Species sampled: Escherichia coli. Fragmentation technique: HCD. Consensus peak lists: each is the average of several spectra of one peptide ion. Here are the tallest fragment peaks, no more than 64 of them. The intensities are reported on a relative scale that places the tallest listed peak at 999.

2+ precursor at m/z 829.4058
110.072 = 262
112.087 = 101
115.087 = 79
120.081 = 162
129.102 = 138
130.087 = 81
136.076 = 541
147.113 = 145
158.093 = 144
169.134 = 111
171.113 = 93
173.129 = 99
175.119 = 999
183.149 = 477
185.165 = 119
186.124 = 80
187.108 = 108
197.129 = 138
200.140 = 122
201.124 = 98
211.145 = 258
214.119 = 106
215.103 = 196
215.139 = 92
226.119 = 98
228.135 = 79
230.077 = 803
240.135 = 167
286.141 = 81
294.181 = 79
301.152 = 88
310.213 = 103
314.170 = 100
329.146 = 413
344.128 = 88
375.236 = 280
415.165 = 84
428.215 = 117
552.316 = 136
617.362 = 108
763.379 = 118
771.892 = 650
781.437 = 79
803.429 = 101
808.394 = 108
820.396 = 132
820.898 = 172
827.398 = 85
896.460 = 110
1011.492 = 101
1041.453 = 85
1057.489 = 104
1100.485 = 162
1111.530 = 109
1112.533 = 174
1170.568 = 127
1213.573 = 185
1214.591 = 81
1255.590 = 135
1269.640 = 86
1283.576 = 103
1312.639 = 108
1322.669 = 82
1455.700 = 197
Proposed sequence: DNVVIYEGELESLR + a sodium ion in place of a proton (+21.982 Da) (site open)
Probability correct: 99%
Other possibilities: -
Protein: Translation initiation factor IF-2 (infB, P0A705)
Fragment assignments:
110.072 = 262 = none
112.087 = 101 = immonium R-NH3
115.087 = 79 = none
120.081 = 162 = none
129.102 = 138 = none
130.087 = 81 = none
136.076 = 541 = immonium Y
147.113 = 145 = none
158.093 = 144 = y1-NH3
169.134 = 111 = none
171.113 = 93 = none
173.129 = 99 = int. SL-CO
175.119 = 999 = y1
183.149 = 477 = none
185.165 = 119 = none
186.124 = 80 = int. NV-CO
187.108 = 108 = none
197.129 = 138 = none
200.140 = 122 = none
201.124 = 98 = int. SL
211.145 = 258 = none
214.119 = 106 = int. NV
215.103 = 196 = none
215.139 = 92 = none
226.119 = 98 = none
228.135 = 79 = none
230.077 = 803 = b2
240.135 = 167 = none
286.141 = 81 = none
294.181 = 79 = none
301.152 = 88 = a3
310.213 = 103 = none
314.170 = 100 = none
329.146 = 413 = b3
344.128 = 88 = none
375.236 = 280 = y3
415.165 = 84 = none
428.215 = 117 = b4
552.316 = 136 = none
617.362 = 108 = y5
763.379 = 118 = y13-NH3++
771.892 = 650 = y13++
781.437 = 79 = none
803.429 = 101 = y7
808.394 = 108 = none
820.396 = 132 = prec-H2O++
820.898 = 172 = prec-NH3++
827.398 = 85 = none
896.460 = 110 = none
1011.492 = 101 = none
1041.453 = 85 = b9
1057.489 = 104 = none
1100.485 = 162 = y9-NH3
1111.530 = 109 = none
1112.533 = 174 = none
1170.568 = 127 = none
1213.573 = 185 = y10-NH3
1214.591 = 81 = y10-NH3 iso1
1255.590 = 135 = a11
1269.640 = 86 = none
1283.576 = 103 = b11
1312.639 = 108 = y11-NH3
1322.669 = 82 = none
1455.700 = 197 = none